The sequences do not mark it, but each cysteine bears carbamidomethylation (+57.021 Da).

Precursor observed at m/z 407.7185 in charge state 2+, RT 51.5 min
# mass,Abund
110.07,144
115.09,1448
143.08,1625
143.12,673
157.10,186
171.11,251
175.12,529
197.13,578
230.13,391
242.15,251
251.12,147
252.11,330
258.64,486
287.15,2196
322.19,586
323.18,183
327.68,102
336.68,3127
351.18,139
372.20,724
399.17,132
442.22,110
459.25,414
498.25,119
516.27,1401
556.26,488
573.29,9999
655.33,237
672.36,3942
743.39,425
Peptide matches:
* AAVGGHFR 99%
Modified residues: none; Molecular formula: C36H55N13O9; Theoretical neutral mass: 813.4246 Da; Mass error: -2.6 ppm; Intensity explained: 95%; Backbone bonds with an ion: 7 of 7; Organism: Homo sapiens; Order not fixed by the main ion series: none
Fragment ions:
- y5, 573.29
- y6, 672.36
- y6²⁺, 336.68
- y5²⁺, 287.15
- b2, 143.08
- a2, 115.09
- y4, 516.27
- y7²⁺, 372.20
- internal AV-CO, 143.12
- y2, 322.19
- y1, 175.12
- y5-NH3, 556.26
- y4²⁺, 258.64
- y7, 743.39
- y3, 459.25
- internal GGH, 252.11
- b3, 242.15
- internal AV, 171.11
- y6-NH3, 655.33
- internal VG, 157.10
- imm(H), 110.07
- internal VGGH, 351.18
- y3-NH3, 442.22

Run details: The sample derives from Homo sapiens. Frag. method: HCD.